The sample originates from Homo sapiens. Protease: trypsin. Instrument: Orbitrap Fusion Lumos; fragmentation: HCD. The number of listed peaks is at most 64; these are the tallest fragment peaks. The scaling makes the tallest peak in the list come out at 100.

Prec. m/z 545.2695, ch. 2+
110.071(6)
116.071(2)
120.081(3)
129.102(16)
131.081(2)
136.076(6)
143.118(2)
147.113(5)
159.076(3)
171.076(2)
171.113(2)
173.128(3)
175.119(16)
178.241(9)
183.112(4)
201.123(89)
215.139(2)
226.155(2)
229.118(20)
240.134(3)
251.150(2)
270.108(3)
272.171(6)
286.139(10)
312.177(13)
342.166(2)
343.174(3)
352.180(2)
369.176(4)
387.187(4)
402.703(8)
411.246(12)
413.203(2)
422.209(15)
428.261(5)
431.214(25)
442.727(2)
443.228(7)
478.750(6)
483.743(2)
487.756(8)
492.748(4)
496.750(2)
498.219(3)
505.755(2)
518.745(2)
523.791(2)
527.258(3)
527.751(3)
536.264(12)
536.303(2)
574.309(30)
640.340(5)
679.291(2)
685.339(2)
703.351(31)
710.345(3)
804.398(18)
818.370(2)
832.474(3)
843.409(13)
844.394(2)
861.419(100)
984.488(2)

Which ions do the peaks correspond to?
175.119 (y1), 312.177 (y2), 411.246 (y3), 574.309 (y4), 703.351 (y5), 352.180 (y5++), 804.398 (y6), 402.703 (y6++), 861.419 (y7), 431.214 (y7++), 487.756 (y8++), 229.118 (b2), 286.139 (b3), 387.187 (b4), 679.291 (b6), 685.339 (y5-H2O), 343.174 (y5-H2O++), 843.409 (y7-H2O), 844.394 (y7-NH3), 422.209 (y7-H2O++), 478.750 (y8-H2O++), 369.176 (b4-H2O), 498.219 (b5-H2O), 201.123 (a2), 536.264 (precursor-H2O++), 131.081 (int. GT-CO), 143.118 (int. LG-CO), 159.076 (int. GT), 171.113 (int. LG), 110.071 (imm(H)), 136.076 (imm(Y))

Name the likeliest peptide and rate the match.
1) DLGTEYVHR | 0.99

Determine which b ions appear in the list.
b2, b3, b4 and b6.